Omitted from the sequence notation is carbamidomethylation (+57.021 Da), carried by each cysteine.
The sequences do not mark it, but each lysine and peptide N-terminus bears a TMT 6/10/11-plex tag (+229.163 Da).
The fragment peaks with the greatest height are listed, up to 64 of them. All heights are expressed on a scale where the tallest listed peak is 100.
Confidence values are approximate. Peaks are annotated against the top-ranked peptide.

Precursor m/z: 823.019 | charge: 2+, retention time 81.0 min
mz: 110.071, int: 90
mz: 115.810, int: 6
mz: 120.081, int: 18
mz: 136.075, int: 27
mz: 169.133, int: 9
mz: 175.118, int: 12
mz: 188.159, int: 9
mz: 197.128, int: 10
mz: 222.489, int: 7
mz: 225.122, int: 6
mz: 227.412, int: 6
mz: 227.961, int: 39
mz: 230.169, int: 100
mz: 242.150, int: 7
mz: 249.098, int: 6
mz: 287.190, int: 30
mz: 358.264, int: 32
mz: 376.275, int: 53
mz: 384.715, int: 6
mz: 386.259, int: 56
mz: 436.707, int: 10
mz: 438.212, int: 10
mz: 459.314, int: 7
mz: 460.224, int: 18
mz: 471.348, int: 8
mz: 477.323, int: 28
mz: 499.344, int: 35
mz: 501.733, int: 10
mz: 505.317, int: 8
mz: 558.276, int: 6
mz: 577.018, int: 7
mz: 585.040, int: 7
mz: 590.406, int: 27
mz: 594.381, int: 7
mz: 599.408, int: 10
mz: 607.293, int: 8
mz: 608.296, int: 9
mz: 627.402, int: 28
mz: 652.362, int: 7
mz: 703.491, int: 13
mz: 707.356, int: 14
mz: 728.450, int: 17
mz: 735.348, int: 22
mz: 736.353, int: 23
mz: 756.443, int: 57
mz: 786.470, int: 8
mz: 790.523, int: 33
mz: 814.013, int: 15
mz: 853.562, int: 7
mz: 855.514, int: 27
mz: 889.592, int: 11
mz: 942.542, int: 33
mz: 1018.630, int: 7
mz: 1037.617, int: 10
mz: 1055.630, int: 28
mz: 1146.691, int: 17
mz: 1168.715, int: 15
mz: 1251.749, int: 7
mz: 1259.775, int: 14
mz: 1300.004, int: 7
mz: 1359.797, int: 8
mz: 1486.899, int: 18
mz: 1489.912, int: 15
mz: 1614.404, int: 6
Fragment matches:
376.275: y(1) +K
477.323: y(2) +T
590.406: y(3) +L
703.491: y(4) +L
790.523: y(5) +S
889.592: y(6) +V
1018.630: y(7) +E
1146.691: y(8) +Q
1259.775: y(9) +I
287.190: b(1) +G
386.259: b(2) +V
499.344: b(3) +I
627.402: b(4) +Q
756.443: b(5) +E
855.514: b(6) +V
942.542: b(7) +S
1055.630: b(8) +L
1168.715: b(9) +L
459.314: y(2)-H2O
1037.617: b(8)-H2O
1251.749: b(10)-H2O
358.264: a(2)
471.348: a(3)
599.408: a(4)
728.450: a(5)
814.013: prec-H2O^2
242.150: internal-IQ
230.169: intact tag
Best hit: GVIQEVSLLTK (99%)
Share of listed intensity explained: 60% | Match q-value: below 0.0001 | Species: Drosophila melanogaster | Observed mass: 1644.023 Da | Order not fixed by the main ion series: none

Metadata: Sampled organism(s): Drosophila melanogaster. Cleaved with trypsin. Recorded with HCD fragmentation (instrument: Orbitrap Fusion).